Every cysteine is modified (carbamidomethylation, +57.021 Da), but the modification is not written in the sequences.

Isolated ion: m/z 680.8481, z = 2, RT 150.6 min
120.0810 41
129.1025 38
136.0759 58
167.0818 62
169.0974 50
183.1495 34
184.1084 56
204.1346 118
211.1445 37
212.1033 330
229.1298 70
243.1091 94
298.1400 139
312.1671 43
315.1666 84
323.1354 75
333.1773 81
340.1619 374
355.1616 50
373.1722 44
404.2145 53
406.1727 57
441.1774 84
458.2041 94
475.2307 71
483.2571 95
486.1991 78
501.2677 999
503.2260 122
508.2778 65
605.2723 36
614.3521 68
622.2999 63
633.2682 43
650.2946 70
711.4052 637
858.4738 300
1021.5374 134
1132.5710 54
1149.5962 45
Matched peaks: 120.0810 = F immonium | 129.1025 = y1-H2O+ | 136.0759 = Y immonium | 169.0974 = internal PA | 183.1495 = internal PL-CO | 184.1084 = a2+ | 204.1346 = y2+ | 211.1445 = internal PL | 212.1033 = b2+ | 243.1091 = internal NQ | 298.1400 = internal PAE | 312.1671 = a3+ | 315.1666 = y3-H2O+ | 323.1354 = b3-NH3+ | 333.1773 = y3+ | 340.1619 = b3+ | 355.1616 = internal PAEG | 404.2145 = y4+ | 406.1727 = internal NQY | 475.2307 = a4+ | 483.2571 = y5-H2O+ | 486.1991 = b4-NH3+ | 501.2677 = y5+ | 503.2260 = b4+ | 508.2778 = internal PLPAE | 614.3521 = y6+ | 622.2999 = a5+ | 633.2682 = b5-NH3+ | 650.2946 = b5+ | 711.4052 = y7+ | 858.4738 = y8+ | 1021.5374 = y9+ | 1132.5710 = y10-NH3+ | 1149.5962 = y10+
Proposed sequence: PNQYFPLPAEGK
How sure: 99%
Modified residues: none | Elemental formula: C64H93N15O18 | Monoisotopic mass: 1359.6823 Da | Precursor error: -0.5 ppm | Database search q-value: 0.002 | Species: Homo sapiens | Measured neutral mass: 1359.682 Da | Peptide ends: one end was not made by the enzyme | Order not shown by the fragments: P1-N2, G11-K12

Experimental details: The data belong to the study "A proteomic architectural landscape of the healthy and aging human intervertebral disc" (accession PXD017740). The sample material stems from Homo sapiens. Sample details: material: intervertebral disc; extract: 4M guanidine hydrochloride extract, tryptic peptides; fraction: high pH reversed-phase fraction 2. Cleaved with trypsin. Run on Orbitrap Fusion Lumos, fragmented with HCD.